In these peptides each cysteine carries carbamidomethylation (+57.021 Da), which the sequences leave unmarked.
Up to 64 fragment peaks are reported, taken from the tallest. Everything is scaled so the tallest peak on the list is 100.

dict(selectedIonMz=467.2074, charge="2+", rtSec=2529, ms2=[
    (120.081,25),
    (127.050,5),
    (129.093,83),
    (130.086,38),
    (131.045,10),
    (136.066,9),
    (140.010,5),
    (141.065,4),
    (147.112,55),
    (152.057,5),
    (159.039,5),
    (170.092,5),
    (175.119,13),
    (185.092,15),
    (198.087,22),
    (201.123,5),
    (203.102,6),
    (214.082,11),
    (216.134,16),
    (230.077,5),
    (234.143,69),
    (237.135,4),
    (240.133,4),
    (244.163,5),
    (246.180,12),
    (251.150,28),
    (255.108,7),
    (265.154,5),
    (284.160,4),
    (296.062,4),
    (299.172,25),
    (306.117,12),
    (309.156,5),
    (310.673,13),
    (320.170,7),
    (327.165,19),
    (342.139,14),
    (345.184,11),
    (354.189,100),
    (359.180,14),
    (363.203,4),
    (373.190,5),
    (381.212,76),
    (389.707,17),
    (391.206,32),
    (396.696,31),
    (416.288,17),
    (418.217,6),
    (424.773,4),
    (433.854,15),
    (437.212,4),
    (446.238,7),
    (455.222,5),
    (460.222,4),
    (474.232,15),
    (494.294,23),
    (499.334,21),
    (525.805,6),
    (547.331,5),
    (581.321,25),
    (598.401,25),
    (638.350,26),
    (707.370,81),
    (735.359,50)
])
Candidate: GAS(ph)GSIFSK (confidence 99%)
Mods: phosphorylation on S3 | Molecular formula: C37H61N10O16P | Error: -0.2 ppm | Intensity explained: 52% | Backbone bonds with an ion: 6 of 8 | Order taken from the database: G1-S3
Assignments: 120.081 (imm. F), 130.086 (y1-NH3), 147.112 (y1), 198.087 (b3-H3PO4), 201.123 (internal SI), 216.134 (y2-H2O), 234.143 (y2), 255.108 (b4-H3PO4), 296.062 (b3), 310.673 (y6-H2O^2+), 342.139 (b5-H3PO4), 354.189 (y7-H3PO4^2+), 363.203 (y3-H2O), 381.212 (y3), 389.707 (y8-H3PO4^2+), 418.217 (precursor-H3PO4^2+), 455.222 (b6-H3PO4), 494.294 (y4), 581.321 (y5), 638.350 (y6), 707.370 (y7-H3PO4)

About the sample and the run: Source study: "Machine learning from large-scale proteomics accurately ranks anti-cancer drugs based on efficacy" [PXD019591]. The sample under study is from Homo sapiens. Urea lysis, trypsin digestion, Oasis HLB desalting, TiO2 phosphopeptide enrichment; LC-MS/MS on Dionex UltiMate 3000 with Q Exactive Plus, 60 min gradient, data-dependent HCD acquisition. Cleavage enzyme: trypsin. What were the spectra measured on? Q Exactive Plus.